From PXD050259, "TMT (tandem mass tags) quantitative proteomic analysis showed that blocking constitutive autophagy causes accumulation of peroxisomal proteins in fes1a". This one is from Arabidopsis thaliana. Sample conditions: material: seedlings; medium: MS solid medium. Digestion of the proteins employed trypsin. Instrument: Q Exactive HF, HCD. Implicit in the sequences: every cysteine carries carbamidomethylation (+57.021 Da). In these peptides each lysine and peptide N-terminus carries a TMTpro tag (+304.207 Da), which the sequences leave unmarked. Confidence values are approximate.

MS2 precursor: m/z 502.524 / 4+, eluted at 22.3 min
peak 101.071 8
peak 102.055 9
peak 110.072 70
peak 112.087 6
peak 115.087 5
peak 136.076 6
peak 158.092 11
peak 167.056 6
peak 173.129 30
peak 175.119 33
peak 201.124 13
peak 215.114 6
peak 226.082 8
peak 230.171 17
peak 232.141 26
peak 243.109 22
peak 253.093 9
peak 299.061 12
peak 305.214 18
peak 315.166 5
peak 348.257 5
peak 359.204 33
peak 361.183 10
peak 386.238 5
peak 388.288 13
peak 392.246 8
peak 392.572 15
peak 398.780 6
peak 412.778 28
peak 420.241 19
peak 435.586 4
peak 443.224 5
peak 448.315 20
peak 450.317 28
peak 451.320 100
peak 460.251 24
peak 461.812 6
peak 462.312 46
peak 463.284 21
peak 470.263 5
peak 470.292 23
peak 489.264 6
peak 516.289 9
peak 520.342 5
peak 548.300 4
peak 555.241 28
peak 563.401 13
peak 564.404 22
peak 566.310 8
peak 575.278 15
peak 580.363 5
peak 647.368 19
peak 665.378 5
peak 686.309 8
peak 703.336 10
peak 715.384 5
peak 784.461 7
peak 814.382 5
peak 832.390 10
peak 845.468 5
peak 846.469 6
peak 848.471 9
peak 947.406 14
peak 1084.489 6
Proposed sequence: SKVHDEQDVEGR, secure, 99%
Share of listed intensity explained: 39%
Bond coverage: 11 of 11
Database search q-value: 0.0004
Measured neutral mass: 2006.067 Da
Ion assignments: 101.071 -> immonium Q, 102.055 -> immonium E, 110.072 -> immonium H, 112.087 -> immonium R-NH3, 158.092 -> y_1-NH3+, 175.119 -> y_1+, 215.114 -> y_2-NH3+, 232.141 -> y_2+, 305.214 -> intact tag, 361.183 -> y_3+, 392.246 -> b_1+, 392.572 -> b_5+++, 412.778 -> b_2++, 435.586 -> b_6+++, 443.224 -> y_4-NH3+, 460.251 -> y_4+, 462.312 -> b_3++, 575.278 -> y_5+, 686.309 -> y_6-NH3+, 703.336 -> y_6+, 784.461 -> int. KVHD, 947.406 -> y_8+